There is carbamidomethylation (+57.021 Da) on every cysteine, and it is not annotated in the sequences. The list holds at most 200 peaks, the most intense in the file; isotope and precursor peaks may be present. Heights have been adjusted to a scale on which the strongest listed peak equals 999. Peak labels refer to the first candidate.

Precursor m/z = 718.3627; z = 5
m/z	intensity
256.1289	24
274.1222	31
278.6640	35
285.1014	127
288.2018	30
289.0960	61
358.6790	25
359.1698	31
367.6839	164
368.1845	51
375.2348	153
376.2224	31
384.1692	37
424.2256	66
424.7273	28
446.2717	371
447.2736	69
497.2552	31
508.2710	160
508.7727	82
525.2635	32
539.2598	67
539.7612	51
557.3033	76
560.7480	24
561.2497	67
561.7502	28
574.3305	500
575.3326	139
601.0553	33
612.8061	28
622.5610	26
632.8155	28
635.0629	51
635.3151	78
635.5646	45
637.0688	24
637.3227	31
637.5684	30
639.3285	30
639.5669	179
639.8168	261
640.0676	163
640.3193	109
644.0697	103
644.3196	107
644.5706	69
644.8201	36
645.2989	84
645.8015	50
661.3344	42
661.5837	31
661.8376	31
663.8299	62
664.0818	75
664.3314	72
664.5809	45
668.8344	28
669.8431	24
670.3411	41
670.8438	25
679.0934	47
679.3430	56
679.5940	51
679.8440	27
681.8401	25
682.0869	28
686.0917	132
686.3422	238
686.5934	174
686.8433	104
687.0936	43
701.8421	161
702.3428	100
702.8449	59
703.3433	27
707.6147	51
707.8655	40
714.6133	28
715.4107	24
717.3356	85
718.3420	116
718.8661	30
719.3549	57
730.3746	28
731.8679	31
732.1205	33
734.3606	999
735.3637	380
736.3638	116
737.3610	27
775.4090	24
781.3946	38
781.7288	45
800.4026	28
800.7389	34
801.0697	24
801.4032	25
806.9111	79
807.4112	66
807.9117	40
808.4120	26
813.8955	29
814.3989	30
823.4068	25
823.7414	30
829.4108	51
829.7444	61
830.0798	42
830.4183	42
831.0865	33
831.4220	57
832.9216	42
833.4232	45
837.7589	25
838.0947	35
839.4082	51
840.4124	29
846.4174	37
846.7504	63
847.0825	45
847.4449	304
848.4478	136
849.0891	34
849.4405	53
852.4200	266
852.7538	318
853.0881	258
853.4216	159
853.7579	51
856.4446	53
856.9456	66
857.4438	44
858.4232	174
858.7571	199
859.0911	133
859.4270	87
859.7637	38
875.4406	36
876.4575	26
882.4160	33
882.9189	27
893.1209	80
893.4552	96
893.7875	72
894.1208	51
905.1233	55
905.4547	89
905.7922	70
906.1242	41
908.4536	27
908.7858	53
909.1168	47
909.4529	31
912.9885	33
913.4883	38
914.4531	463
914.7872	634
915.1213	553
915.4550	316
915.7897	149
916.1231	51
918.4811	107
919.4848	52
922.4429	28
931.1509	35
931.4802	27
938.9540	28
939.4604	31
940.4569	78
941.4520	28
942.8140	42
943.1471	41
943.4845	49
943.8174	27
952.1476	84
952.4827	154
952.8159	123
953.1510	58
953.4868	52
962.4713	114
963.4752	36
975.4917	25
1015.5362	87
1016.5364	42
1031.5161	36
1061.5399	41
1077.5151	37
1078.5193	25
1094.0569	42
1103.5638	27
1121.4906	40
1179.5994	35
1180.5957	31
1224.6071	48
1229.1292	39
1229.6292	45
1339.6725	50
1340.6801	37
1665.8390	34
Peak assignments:
288.20 → y2 +IR
375.23 → y3 +S
446.27 → y4 +A
574.33 → y5 +Q
734.36 → y6 +C
367.68 → y6++
847.44 → y7 +I
424.23 → y7++
918.48 → y8 +A
1015.54 → y9 +P
508.27 → y9++
882.42 → y16++
938.95 → y17++ +L
837.76 → y23+++
285.10 → b2 +HM[+15.9949]
384.17 → b3 +V
497.26 → b4 +L
639.33 → b6 +AA
839.41 → b8 +AE
940.46 → b9 +T
1077.52 → b10 +H
539.26 → b10++
645.30 → b12++ +PD
701.84 → b13++ +I
806.91 → b15++ +PI
856.44 → b16++ +V
912.99 → b17++ +L
781.39 → b21+++
800.40 → b22+++ +G
829.41 → b23+++ +S
858.42 → b24+++ +S
914.45 → b26+++ +PA
952.15 → b27+++ +I
557.30 → y5-NH3
278.66 → y5-H2O++
358.68 → y6-H2O++
359.17 → y6-NH3++
575.33 → b6-CH4SO
775.41 → b8-CH4SO
876.46 → b9-CH4SO
922.44 → b9-H2O
1094.06 → b20-H2O++
256.13 → internal SPA
274.12 → internal IC
289.10 → internal CQ
368.18 → y6++ 13C
424.73 → y7++ 13C
447.27 → y4 13C
508.77 → y9++ 13C
539.76 → b10++ 13C
645.80 → b12++ 13C
702.34 → b13++ 13C
702.84 → b13++ 13C2
703.34 → b13++ 13C3
735.36 → y6 13C
736.36 → y6 13C2
737.36 → y6 13C3
781.73 → b21+++ 13C
800.74 → b22+++ 13C
801.07 → b22+++ 13C2
801.40 → b22+++ 13C3
807.41 → b15++ 13C
807.91 → b15++ 13C2
808.41 → b15++ 13C3
829.74 → b23+++ 13C
830.08 → b23+++ 13C2
830.42 → b23+++ 13C3
838.09 → y23+++ 13C
840.41 → b8 13C
848.45 → y7 13C
856.95 → b16++ 13C
857.44 → b16++ 13C2
858.76 → b24+++ 13C
859.09 → b24+++ 13C2
859.43 → b24+++ 13C3
882.92 → y16++ 13C
913.49 → b17++ 13C
914.79 → b26+++ 13C
915.12 → b26+++ 13C2
915.46 → b26+++ 13C3
919.48 → y8 13C
939.46 → y17++ 13C
941.45 → b9 13C
952.48 → b27+++ 13C
952.82 → b27+++ 13C2
953.15 → b27+++ 13C3
1016.54 → y9 13C
1078.52 → b10 13C
Plausible peptides:
1. HM[+15.9949]VLAAAETHPDIPIVLHQDHGSSPAICQASIR: 0.99
Precursor error: -0.1 ppm
Share of listed intensity explained: 58%
Backbone bonds with an ion: 23 of 32
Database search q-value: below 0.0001
Protein match: Fructose-bisphosphate aldolase, chromosomal (cbbAC, Q59100)
Species: Cupriavidus necator
Neutral mass: 3586.777 Da
Residues the ladder does not order: H1-M2, A7-E8, P11-D12, P14-I15, H18-H21, I32-R33

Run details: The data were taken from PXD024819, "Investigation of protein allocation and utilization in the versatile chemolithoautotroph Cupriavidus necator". The biological material was derived from Cupriavidus necator H16. The peptides come from proteins digested with trypsin. Fragment spectra were generated by HCD and measured on Q Exactive HF.